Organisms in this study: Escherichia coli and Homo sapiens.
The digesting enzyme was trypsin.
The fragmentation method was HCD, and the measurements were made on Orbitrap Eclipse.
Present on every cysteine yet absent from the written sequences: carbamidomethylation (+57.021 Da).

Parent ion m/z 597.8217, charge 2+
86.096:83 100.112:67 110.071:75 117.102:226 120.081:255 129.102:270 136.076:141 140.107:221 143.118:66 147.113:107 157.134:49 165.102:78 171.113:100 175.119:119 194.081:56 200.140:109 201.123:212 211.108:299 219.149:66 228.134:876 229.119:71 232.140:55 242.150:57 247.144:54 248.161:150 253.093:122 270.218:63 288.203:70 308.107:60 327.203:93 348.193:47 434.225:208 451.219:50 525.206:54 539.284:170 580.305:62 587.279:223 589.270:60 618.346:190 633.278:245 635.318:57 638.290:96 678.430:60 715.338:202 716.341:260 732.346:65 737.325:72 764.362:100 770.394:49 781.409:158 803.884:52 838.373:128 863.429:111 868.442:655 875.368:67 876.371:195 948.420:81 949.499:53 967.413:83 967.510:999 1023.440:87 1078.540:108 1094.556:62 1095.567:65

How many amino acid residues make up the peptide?
10 residues.

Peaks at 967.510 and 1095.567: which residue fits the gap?
Gap 128.057: glutamine (Q), residue mass 128.059.

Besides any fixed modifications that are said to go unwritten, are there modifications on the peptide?
Yes, this peptide has propionylation on K6.

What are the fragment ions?
147.113 = y1 +K; 248.161 = y2 +T; 434.225 = y4 +GE; 618.346 = y5 +K[Propionyl]; 781.409 = y6 +Y; 868.442 = y7 +S; 967.510 = y8 +V; 1095.567 = y9 +Q; 228.134 = b2 +VQ; 327.203 = b3 +V; 129.102 = y1-18; 949.499 = y8-18; 1078.540 = y9-17; 539.284 = y9-18^2; 211.108 = b2-17; 200.140 = a2; 242.150 = internal K[Propionyl]G; 348.193 = internal YK[Propionyl]; 136.076 = immonium Y

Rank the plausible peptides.
VQVSYK[Propionyl]GETK
Confidence: 0.90
Also possible: nothing close